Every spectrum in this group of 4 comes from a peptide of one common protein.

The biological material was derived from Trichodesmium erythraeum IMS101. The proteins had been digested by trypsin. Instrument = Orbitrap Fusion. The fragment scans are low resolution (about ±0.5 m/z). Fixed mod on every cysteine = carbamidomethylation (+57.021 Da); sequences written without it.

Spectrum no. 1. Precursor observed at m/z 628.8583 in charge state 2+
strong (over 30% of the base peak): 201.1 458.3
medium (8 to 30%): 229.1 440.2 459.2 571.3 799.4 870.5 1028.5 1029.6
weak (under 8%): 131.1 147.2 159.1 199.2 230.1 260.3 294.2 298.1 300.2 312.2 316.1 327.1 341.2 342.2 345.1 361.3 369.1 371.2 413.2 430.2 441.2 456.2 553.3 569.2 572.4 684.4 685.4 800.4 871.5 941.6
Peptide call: VESAADLIPTLK, probability 99%
Assignments: 147.2 [y1] | 201.1 [a2] | 229.1 [b2] | 260.3 [y2] | 298.1 [b3-H2O] | 316.1 [b3] | 361.3 [y3] | 369.1 [b4-H2O] | 430.2 [a5] | 440.2 [b5-H2O or y4-H2O] | 458.3 [y4] | 459.2 [y4 isotope] | 553.3 [y5-H2O] | 571.3 [y5] | 572.4 [y5 isotope] | 684.4 [y6] | 685.4 [y6 isotope] | 799.4 [y7 or b8] | 870.5 [y8] | 871.5 [y8 isotope] | 941.6 [y9] | 1028.5 [y10] | 1029.6 [y10 isotope]

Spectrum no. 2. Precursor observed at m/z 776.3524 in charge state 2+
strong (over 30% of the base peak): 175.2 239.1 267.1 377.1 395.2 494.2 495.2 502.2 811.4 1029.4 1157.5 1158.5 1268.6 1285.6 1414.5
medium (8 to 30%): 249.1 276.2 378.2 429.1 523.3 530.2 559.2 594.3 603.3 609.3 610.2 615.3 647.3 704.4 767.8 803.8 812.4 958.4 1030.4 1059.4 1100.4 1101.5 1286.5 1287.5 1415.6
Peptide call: HEQGAAFMADVYGR, probability 99%
Assignments: 175.2 [y1] | 239.1 [a2] | 249.1 [b2-H2O] | 267.1 [b2] | 377.1 [b3-H2O or y3-H2O] | 395.2 [y3 or b3] | 494.2 [y4] | 495.2 [y4 isotope] | 523.3 [b5] | 594.3 [b6] | 609.3 [y5] | 811.4 [y7] | 812.4 [y7 isotope] | 958.4 [y8] | 1029.4 [y9] | 1030.4 [y9 isotope] | 1100.4 [y10] | 1157.5 [y11] | 1158.5 [y11 isotope] | 1268.6 [y12-NH3] | 1285.6 [y12] | 1286.5 [y12 isotope] | 1414.5 [y13] | 1415.6 [y13 isotope]

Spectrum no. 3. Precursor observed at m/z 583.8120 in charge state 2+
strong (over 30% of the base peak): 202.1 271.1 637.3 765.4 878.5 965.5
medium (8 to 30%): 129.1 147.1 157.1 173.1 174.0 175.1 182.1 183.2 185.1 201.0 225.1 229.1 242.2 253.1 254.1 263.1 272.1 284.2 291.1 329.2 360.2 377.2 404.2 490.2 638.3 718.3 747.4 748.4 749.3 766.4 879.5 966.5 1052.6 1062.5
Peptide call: NSSIQFITTR, probability 99%
Assignments: 157.1 [y1-H2O] | 174.0 [a2] | 175.1 [y1] | 185.1 [b2-NH3] | 202.1 [b2] | 271.1 [b3-H2O] | 360.2 [y3-NH3] | 377.2 [y3] | 490.2 [y4] | 637.3 [y5] | 638.3 [y5 isotope] | 748.4 [y6-NH3] | 749.3 [y6-NH3 isotope] | 765.4 [y6] | 766.4 [y6 isotope] | 878.5 [y7] | 879.5 [y7 isotope] | 965.5 [y8] | 966.5 [y8 isotope] | 1052.6 [y9]

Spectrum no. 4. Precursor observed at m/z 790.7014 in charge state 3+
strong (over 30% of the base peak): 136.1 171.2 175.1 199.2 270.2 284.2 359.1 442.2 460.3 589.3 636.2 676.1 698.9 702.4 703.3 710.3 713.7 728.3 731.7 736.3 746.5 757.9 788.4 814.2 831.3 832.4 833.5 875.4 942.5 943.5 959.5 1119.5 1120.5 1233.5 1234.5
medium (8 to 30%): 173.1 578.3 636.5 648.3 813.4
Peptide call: VVAATGDGGFMMNCQELETALR, probability 99%
Assignments: 171.2 [a2] | 175.1 [y1] | 199.2 [b2] | 270.2 [b3] | 359.1 [y3] | 442.2 [b5] | 460.3 [y4] | 589.3 [y5] | 702.4 [y6] | 703.3 [y6 isotope] | 710.3 [b9-H2O] | 728.3 [b9] | 813.4 [y7-H2O or y13-NH3(2+)] | 831.3 [y7] | 875.4 [b10] | 959.5 [y8] | 1119.5 [y9] | 1120.5 [y9 isotope] | 1233.5 [y10] | 1234.5 [y10 isotope]

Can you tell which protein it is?
Acetolactate synthase, large subunit (Tery_1928, Q113Z1).

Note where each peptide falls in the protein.
NSSIQFITTR (36-45), HEQGAAFMADVYGR (46-59), VVAATGDGGFMMNCQELETALR (426-447), VESAADLIPTLK (500-511).

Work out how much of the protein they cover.
Coverage 11% (58/545 residues).